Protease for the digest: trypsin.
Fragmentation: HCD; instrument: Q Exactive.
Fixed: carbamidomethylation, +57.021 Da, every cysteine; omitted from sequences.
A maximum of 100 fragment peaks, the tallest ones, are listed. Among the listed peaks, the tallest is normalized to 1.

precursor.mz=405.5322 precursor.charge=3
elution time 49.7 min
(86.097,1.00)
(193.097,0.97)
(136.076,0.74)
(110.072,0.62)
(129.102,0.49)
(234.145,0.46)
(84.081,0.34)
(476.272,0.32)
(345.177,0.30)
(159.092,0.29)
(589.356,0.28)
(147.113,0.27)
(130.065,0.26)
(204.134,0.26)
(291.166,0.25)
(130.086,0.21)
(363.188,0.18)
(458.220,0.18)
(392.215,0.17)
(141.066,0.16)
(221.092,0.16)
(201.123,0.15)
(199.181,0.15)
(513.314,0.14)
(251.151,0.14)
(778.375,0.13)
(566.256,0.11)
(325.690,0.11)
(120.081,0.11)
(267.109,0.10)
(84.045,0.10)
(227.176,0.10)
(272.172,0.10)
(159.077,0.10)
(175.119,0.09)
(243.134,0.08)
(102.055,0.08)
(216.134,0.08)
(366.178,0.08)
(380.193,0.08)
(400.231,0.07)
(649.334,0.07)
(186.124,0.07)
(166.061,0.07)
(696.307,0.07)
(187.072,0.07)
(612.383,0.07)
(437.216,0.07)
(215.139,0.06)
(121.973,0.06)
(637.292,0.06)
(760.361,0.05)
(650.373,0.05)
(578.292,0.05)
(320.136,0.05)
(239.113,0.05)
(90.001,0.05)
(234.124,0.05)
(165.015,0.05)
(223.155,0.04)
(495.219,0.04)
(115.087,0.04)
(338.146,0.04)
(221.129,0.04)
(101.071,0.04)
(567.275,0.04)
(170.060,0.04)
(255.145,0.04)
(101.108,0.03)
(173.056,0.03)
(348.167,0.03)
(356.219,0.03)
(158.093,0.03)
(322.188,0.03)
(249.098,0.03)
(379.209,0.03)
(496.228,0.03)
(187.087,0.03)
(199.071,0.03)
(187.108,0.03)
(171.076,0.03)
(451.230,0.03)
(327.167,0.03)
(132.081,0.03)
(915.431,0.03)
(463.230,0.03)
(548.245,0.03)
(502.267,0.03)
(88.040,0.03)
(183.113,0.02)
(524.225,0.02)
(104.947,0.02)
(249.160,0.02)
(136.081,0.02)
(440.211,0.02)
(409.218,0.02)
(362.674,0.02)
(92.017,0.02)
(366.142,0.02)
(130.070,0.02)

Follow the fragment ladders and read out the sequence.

Precursor (3+) at m/z 405.5322: neutral mass 1213.575 Da.

Series: y; read from: C-terminus; start: water plus a proton (19.018):
y1 147.113: +128.095 = K
y2 204.134: +57.021 = G
y3 291.166: +87.032 = S
y4 392.215: +101.049 = T
y5 578.292: +186.077 = W
y6 649.334: +71.042 = A
y7 778.375: +129.041 = E
y8 915.431: +137.056 = H
The last y ion falls 299.15 short of MH+, which corresponds to tentatively L/I + W, order unknown

b series, reading in from the N-terminus, initial value a proton (1.007):
b(n) 187.072: +186.065 = tentatively W, or A + D, or E + G, order unknown
b(n) 437.216: +250.144 = tentatively H + L/I, order unknown
b(n) 566.256: +129.040 = E
b(n) 637.292: +71.036 = A

Joining the ladders at b 187.072 and y 915.431: 113.09 = L/I

These singly charged ions give only part of the sequence: (186.065 Da)LHEAWTSGK. Any L could be I.

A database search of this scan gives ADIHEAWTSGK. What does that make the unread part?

- AD: calculated 186.064, observed 186.065
Whole peptide: calculated 1213.573 Da, measured 1213.575.

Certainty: almost certain, 99%
Peak assignments: 84.045 imm E-H2O, 84.081 imm K-NH3, 86.097 imm L/I, 88.040 imm D, 101.108 imm K, 102.055 imm E, 110.072 imm H, 129.102 y1-H2O+, 130.086 y1-NH3+, 147.113 y1+, 159.077 a2+, 159.092 imm W, 186.124 y2-H2O+, 187.072 b2+, 187.108 y2-NH3+, 204.134 y2+, 291.166 y3+, 320.136 int(HEA-H2O), 338.146 int(HEA), 366.178 int(DIH), 380.193 int(IHE), 392.215 y4+, 409.218 a4+, 437.216 b4+, 451.230 int(IHEA), 458.220 y8++, 495.219 int(DIHE), 524.225 int(HEAW), 548.245 b5-H2O+, 566.256 b5+, 578.292 y5+, 637.292 b6+, 649.334 y6+, 760.361 y7-H2O+, 778.375 y7+, 915.431 y8+